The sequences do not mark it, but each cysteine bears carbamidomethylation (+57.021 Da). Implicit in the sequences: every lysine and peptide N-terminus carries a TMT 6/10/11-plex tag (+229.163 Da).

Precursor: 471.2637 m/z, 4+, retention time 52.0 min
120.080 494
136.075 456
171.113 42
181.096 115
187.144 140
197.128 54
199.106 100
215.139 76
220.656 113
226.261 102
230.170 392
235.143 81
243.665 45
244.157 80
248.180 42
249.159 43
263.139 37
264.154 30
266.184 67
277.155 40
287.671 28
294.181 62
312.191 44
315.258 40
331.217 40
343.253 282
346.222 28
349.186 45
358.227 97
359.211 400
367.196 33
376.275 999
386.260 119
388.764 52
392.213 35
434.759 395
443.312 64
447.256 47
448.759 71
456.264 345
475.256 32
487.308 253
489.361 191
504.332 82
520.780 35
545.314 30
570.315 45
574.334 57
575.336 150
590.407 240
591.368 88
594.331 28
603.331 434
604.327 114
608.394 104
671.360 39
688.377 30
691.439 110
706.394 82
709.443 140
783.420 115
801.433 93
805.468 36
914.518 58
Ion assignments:
- imm. F, 120.080
- imm. Y, 136.075
- int PT-CO, 171.113
- int PT-H2O, 181.096
- int TI-CO, 187.144
- int TI-H2O, 197.128
- int PT, 199.106
- int TI, 215.139
- intact tag, 230.170
- int YV-CO, 235.143
- y2-NH3++, 244.157
- int IY-CO, 249.159
- int YV, 263.139
- int IY, 277.155
- y3-NH3++, 287.671
- int PTI-H2O, 294.181
- int PTI, 312.191
- a1, 331.217
- b1, 359.211
- y1, 376.275
- b2, 456.264
- int PTIY, 475.256
- y2-NH3, 487.308
- y2, 504.332
- y3-NH3, 574.334
- a3, 575.336
- y3, 591.368
- b3, 603.331
- y4-H2O, 688.377
- y4, 706.394
- b5-H2O, 783.420
- b5, 801.433
- y5, 805.468
- b6, 914.518
Candidates:
  EPFPTIYVDSQK: 0.99
PTMs: only the fixed ones
Elemental formula: C82[13C]8H138N16[15N]2O25
Mass error: -1.7 ppm
Share of listed intensity explained: 67%
Bond coverage: 10 of 11
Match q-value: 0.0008
Taxon: Homo sapiens

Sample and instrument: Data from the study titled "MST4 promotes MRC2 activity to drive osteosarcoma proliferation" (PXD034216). Species: Homo sapiens. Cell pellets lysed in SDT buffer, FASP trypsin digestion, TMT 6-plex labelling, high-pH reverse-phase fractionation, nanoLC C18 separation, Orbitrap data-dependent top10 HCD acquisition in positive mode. Sample details: strain: SaOS-2; material: osteosarcoma cells; tmt mix: MST4 overexpression and empty vector control, three replicates each. Digestion was done with trypsin. MS2 spectra: HCD, acquired on Orbitrap Fusion.